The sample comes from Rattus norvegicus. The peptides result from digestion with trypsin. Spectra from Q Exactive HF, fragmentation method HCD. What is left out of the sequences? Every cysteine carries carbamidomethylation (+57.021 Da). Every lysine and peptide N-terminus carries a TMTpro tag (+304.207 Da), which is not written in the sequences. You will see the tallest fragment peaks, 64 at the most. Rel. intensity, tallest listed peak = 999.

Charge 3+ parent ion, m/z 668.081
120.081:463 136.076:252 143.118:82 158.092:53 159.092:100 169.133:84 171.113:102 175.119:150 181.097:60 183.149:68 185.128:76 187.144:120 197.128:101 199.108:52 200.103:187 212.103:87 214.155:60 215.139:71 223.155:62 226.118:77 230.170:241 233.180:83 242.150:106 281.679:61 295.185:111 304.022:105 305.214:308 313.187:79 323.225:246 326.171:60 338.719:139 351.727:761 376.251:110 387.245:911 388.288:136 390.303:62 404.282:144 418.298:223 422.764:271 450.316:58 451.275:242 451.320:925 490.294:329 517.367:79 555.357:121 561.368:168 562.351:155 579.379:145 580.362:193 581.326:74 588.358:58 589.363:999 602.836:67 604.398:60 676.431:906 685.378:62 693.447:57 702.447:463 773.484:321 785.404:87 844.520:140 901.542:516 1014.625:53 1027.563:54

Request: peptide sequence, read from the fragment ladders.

The precursor's neutral mass is 2001.221 Da, given m/z 668.081 and charge 3+.

y series read C-terminus first; origin at water plus a proton (19.018):
y1 451.320: +432.302 = K(+304.21)
y2 579.379: +128.059 = Q
y3 676.431: +97.052 = P
Spacing between the final y ion and MH+: 1325.80 = a gap that this step does not resolve

b ladder, read from the N-terminal end, beginning with a proton (1.007):
b1 376.251: +375.244 = A with the terminal +304.21
b2 490.294: +114.043 = N
b3 589.363: +99.069 = V
b4 702.447: +113.084 = L/I
b5 773.484: +71.037 = A
b6 844.520: +71.036 = A
b7 901.542: +57.022 = G
b8 1014.625: +113.083 = L/I

Across the two ladders, b 1014.625 to the complement of y 676.431: 312.18 = a gap that this step does not resolve

The steps fix ANVLAAGL<gap 312.18>PQK, where a mass stands for residues that they leave open. L stands for leucine or isoleucine, which have the same mass.

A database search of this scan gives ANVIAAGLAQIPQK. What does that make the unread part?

- AQI: calculated 312.180, observed 312.18
The peptide's calculated mass is 2001.223 Da.

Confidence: 0.99
Peak labels: 451.320 (y1), 579.379 (y2), 676.431 (y3), 338.719 (y3^2), 376.251 (b1), 490.294 (b2), 589.363 (b3), 702.447 (b4), 773.484 (b5), 844.520 (b6), 901.542 (b7), 1014.625 (b8), 562.351 (y2-17), 281.679 (y2-17^2), 561.368 (a3), 143.118 (GL-28 internal), 171.113 (GL internal), 185.128 (IA internal), 200.103 (AQ internal), 214.155 (QI-28 internal), 226.118 (PQ internal), 242.150 (QI internal), 313.187 (LAQ internal), 305.214 (intact tag)